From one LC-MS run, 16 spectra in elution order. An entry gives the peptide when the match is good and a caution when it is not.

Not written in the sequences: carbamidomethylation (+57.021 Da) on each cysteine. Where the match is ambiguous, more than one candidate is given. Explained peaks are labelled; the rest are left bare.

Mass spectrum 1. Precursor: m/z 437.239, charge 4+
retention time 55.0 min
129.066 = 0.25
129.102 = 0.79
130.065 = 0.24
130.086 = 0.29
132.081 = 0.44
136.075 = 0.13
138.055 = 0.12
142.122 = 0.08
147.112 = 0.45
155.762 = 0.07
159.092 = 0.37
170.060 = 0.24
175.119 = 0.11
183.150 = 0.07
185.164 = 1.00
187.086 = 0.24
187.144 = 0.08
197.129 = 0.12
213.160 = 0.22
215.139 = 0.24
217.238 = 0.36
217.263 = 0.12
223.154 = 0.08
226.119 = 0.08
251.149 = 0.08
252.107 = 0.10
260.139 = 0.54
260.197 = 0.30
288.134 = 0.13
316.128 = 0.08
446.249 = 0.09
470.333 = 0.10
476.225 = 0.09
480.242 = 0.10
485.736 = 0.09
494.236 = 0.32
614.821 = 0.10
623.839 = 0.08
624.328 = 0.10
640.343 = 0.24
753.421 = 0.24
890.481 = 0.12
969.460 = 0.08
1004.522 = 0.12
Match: unassigned
Measured neutral mass: 1744.927 Da

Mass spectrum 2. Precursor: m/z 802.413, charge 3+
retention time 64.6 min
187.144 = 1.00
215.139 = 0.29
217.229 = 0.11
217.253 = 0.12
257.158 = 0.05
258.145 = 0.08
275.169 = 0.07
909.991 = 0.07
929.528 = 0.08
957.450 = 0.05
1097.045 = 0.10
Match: unknown
Measured neutral mass: 2404.217 Da

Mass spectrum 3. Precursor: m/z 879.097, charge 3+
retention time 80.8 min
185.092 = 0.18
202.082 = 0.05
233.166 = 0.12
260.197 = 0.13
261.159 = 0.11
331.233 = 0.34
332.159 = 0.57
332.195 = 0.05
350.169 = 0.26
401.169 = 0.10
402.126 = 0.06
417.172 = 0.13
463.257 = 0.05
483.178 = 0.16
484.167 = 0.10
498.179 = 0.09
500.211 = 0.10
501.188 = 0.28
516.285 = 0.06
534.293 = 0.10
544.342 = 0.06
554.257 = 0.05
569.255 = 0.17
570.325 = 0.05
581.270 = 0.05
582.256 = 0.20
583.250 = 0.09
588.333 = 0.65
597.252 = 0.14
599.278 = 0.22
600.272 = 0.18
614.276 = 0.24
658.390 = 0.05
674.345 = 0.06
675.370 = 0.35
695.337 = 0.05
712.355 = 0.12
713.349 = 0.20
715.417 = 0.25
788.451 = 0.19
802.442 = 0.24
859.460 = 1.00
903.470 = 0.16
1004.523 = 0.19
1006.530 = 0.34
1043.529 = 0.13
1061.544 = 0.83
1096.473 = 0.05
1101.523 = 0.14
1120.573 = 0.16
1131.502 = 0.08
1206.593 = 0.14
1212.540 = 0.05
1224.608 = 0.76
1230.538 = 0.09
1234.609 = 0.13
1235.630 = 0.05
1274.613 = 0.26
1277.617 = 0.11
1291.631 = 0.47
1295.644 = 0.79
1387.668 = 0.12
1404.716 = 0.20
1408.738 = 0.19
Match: no confident match
Measured neutral mass: 2634.269 Da

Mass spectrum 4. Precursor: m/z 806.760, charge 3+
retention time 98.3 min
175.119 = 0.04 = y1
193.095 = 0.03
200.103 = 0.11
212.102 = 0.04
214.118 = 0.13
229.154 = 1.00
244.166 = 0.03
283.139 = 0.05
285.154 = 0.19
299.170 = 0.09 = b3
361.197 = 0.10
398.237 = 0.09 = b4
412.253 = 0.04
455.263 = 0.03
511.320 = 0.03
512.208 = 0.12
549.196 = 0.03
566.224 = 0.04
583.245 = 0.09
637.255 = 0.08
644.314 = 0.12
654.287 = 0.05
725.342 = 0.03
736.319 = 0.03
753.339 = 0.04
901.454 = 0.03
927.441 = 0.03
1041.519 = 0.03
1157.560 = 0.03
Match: QGLVTLNGQMVTELATTVKSGDR (55%)
Measured neutral mass: 2417.258 Da

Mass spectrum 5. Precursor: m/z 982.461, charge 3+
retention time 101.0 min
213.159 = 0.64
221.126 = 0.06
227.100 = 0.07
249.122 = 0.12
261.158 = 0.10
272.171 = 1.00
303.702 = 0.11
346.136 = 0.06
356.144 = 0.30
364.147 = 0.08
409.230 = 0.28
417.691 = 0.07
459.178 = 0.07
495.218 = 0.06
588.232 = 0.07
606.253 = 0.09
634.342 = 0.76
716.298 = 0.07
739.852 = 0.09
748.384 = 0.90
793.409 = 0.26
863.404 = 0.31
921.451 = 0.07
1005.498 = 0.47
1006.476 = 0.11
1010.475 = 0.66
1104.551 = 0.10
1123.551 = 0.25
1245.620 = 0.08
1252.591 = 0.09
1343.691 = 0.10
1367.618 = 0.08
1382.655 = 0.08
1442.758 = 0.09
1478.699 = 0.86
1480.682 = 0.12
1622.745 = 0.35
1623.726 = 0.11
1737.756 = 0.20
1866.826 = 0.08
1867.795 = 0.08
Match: none found
Measured neutral mass: 2944.361 Da
Several fragments fit a peptide of similar m/z: VIFTDGGQFLEDGSPEEIFDNPQHPR, charge 3, m/z 982.13; its peaks: b2 213.159, y2 272.171, y3 409.230, y5 634.342, y6 748.384, y8 1010.475, y12 1478.699, y16 1866.826

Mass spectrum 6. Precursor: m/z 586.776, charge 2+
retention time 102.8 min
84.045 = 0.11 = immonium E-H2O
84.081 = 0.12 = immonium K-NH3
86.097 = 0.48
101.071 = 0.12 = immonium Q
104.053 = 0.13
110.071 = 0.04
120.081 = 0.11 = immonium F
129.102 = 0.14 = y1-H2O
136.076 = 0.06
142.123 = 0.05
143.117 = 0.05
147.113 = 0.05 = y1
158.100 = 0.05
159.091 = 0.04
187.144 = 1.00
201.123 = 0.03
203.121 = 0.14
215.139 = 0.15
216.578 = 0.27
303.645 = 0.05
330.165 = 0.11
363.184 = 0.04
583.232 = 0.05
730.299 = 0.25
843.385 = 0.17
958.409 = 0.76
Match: KCQAFEDFK (45%)
Measured neutral mass: 1171.537 Da

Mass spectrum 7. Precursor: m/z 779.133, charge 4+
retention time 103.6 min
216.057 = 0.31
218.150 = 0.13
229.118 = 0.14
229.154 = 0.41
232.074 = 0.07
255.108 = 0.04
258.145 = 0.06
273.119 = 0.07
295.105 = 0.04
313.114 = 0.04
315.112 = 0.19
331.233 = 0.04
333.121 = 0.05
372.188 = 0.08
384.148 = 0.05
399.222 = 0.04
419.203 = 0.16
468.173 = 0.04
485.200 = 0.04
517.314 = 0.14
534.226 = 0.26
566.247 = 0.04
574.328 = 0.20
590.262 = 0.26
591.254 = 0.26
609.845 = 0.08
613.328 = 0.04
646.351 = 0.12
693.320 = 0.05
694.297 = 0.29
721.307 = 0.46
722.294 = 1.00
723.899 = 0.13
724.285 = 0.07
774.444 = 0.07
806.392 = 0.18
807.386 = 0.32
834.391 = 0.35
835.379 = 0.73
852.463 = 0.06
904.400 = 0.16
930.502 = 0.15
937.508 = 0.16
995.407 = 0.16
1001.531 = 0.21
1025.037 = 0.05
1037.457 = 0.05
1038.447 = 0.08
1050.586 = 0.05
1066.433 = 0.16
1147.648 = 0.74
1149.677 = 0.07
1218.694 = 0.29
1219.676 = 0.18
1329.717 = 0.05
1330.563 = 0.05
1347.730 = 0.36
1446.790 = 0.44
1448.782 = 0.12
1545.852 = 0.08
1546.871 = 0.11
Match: not identified
Measured neutral mass: 3112.503 Da

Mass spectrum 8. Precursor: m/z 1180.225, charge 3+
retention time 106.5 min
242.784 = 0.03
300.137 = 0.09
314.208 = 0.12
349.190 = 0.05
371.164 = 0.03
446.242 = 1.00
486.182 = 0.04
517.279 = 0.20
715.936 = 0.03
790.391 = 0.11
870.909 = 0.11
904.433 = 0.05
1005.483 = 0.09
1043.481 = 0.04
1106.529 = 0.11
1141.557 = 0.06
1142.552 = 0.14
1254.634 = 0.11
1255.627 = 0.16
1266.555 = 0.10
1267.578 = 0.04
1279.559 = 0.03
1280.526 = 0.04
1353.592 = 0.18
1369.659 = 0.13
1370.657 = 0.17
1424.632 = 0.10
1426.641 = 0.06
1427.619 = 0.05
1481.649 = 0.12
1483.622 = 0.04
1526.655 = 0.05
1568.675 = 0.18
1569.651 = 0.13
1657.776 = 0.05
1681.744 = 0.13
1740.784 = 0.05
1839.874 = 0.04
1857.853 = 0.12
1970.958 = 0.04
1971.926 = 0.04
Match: none found
Measured neutral mass: 3537.653 Da

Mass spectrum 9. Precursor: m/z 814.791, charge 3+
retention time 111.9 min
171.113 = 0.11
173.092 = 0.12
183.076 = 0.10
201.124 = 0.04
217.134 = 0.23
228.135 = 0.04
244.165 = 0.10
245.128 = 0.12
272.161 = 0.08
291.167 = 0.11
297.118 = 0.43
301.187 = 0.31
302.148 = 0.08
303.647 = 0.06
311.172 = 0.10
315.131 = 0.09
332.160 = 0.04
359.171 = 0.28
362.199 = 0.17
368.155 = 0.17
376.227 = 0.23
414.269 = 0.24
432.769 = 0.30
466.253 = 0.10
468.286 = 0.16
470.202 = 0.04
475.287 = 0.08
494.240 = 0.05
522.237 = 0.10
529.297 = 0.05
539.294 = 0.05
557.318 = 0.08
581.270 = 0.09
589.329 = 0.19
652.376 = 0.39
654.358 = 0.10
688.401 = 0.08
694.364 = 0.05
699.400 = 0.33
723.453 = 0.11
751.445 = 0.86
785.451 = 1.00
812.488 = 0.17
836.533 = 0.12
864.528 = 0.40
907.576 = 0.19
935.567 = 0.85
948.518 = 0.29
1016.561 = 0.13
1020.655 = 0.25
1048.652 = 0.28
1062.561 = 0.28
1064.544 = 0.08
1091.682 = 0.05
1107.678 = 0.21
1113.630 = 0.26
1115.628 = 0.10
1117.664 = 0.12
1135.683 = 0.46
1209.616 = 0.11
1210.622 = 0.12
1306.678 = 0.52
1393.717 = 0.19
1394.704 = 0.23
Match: no peptide assigned
Measured neutral mass: 2441.351 Da
Several fragments fit a peptide of similar m/z: REPVGLVLAISPFNYPVNLAGSK, charge 3, m/z 814.45; its peaks: y3 291.167, y5 475.287, b5 539.294, y6 589.329, b6 652.376, y7 688.401, b7 751.445, y8 785.451, b8 864.528, b9 935.567, y9 948.518, b10 1048.652, y10 1062.561, b11 1135.683, y12 1306.678, y13 1393.717

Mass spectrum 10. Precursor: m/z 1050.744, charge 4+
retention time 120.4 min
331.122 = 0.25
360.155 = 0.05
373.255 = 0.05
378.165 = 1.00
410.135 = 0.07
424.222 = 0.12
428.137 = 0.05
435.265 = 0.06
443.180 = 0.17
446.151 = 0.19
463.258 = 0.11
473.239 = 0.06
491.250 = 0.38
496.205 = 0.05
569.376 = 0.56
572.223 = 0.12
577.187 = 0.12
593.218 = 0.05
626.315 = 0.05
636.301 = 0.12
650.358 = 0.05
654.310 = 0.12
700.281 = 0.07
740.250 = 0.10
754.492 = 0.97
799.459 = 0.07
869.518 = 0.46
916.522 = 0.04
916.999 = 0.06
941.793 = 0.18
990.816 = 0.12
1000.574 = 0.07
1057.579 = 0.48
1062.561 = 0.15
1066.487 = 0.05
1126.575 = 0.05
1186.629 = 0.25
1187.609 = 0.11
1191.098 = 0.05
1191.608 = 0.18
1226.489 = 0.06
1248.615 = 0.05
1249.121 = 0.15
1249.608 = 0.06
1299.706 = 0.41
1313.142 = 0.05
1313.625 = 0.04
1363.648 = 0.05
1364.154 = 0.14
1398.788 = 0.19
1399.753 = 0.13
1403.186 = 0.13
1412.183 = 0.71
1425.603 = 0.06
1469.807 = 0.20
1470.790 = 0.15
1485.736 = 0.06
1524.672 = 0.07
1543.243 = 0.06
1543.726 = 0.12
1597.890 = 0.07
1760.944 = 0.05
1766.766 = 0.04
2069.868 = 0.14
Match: not identified
Measured neutral mass: 4198.947 Da

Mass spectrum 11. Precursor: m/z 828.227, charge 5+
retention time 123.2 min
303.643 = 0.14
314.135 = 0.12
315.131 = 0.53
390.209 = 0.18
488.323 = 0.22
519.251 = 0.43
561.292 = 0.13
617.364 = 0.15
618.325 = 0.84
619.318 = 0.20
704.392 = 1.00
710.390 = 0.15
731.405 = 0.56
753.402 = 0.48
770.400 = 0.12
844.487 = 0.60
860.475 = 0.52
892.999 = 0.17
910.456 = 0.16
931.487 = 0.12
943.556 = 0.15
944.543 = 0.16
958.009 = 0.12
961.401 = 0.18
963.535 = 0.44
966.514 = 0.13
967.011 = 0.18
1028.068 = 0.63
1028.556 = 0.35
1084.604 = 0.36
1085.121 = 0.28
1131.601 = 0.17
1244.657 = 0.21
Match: unknown
Measured neutral mass: 4136.099 Da
Several fragments fit a peptide of similar m/z: GEQLEAAINALKNGEVLLVENTR, charge 3, m/z 827.78; its peaks: b3 315.131, y3 390.209, y4 519.251, y5 618.325, y6 731.405, y7 844.487, y8 943.556

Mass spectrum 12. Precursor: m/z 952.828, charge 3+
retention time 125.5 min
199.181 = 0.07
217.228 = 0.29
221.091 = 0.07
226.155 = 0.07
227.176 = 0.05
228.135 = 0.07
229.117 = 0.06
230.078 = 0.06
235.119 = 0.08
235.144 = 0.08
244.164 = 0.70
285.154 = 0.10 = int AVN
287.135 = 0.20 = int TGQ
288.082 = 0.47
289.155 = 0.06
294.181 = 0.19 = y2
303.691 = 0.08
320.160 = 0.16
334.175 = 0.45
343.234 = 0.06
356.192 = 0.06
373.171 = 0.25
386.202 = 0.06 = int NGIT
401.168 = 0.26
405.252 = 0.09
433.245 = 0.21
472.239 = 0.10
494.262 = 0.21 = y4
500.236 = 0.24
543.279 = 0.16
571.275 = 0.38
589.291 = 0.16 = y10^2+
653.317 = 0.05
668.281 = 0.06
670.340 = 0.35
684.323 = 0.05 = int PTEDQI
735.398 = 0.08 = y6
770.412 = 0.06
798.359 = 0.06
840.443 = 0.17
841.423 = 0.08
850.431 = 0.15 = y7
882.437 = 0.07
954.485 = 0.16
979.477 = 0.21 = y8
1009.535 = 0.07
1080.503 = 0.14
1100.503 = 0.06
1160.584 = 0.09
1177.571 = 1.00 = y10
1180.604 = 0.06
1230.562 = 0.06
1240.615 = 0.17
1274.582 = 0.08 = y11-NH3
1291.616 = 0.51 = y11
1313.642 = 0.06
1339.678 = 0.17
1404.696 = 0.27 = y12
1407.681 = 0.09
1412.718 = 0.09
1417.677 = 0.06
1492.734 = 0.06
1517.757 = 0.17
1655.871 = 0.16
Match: NGDIVAVNGITGQVIINPTEDQIAEFK selected as M+1 (90%)
Intensity explained: 31%
Measured neutral mass: 2855.462 Da (M+1 peak)
Order not fixed by the main ion series: N1-I15, P18-T19, Q22-I23, A24-E25, F26-K27

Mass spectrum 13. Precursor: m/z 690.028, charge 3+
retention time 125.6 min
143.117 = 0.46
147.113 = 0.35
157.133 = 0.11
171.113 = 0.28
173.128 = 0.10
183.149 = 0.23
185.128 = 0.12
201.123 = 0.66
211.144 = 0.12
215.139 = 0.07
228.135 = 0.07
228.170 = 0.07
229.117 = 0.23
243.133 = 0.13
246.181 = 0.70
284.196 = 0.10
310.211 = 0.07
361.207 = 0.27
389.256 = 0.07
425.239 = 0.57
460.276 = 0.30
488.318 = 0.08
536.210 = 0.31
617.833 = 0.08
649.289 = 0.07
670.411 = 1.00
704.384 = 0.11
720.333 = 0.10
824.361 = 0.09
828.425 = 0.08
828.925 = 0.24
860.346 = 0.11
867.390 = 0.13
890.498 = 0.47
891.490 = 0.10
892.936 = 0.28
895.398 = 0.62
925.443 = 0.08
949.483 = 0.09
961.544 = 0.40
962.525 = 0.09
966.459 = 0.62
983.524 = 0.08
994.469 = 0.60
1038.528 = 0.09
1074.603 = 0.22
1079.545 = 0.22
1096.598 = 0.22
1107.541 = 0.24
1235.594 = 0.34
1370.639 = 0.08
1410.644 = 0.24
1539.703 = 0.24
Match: no reliable match
Measured neutral mass: 2067.062 Da

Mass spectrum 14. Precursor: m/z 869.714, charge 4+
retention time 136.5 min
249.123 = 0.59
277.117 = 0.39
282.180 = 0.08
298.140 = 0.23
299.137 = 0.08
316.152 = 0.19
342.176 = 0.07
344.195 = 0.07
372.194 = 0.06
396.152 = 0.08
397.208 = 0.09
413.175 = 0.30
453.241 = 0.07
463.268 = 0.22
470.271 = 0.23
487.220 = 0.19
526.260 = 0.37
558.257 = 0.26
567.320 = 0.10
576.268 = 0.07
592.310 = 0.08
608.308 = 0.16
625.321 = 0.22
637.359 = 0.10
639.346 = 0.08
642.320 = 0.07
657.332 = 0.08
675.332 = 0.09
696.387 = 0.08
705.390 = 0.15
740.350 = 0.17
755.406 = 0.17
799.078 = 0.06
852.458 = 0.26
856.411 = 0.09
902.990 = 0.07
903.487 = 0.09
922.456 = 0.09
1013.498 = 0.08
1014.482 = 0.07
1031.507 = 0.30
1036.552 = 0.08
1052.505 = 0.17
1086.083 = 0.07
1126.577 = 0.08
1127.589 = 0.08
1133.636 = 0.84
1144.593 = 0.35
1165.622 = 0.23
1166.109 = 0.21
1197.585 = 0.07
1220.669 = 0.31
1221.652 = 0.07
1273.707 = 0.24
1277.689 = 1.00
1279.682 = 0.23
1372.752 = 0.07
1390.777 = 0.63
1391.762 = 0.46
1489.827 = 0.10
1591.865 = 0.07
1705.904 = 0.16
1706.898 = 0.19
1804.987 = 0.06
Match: not identified
Measured neutral mass: 3474.827 Da
Several fragments fit a peptide of similar m/z: EFIDAVKNNIPSNNLVDTVIGSPALFLEGMKK, charge 4, m/z 869.22; its peaks: b2 277.117, y4 463.268, b5 576.268, y5 592.310, b6 675.332, y10 1133.636, b10 1144.593, y11 1220.669, y12 1277.689, y13 1390.777, y17 1804.987

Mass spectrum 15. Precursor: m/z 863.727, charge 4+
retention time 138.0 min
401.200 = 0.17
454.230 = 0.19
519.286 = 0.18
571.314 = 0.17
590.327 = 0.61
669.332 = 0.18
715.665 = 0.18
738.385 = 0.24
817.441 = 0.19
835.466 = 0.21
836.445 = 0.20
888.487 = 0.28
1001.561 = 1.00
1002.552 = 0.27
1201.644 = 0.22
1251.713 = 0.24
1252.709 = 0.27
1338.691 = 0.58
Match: no peptide assigned
Measured neutral mass: 3450.879 Da

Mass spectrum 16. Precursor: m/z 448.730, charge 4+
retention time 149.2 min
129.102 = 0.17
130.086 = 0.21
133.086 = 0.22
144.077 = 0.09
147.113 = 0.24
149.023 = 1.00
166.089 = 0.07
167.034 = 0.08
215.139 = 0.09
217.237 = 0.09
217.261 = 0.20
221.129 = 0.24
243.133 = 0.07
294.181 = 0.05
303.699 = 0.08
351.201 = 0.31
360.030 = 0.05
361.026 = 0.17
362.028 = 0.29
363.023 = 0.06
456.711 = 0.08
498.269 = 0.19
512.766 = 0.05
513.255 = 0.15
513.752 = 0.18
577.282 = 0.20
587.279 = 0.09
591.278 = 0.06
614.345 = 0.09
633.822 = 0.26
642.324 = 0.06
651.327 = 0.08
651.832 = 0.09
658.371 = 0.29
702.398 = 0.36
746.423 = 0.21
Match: no peptide assigned
Measured neutral mass: 1790.891 Da

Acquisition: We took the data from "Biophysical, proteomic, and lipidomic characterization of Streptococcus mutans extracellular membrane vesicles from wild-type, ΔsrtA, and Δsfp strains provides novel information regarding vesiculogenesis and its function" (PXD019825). The sample originates from Streptococcus mutans serotype C. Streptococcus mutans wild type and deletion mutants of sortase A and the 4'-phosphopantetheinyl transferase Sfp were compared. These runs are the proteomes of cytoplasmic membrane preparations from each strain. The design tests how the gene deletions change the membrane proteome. Experimental condition: material: cytoplasmic membrane; medium: Terleckyj defined medium; genotype: sfp deletion. The proteins underwent trypsin digestion. Recorded on Q Exactive HF.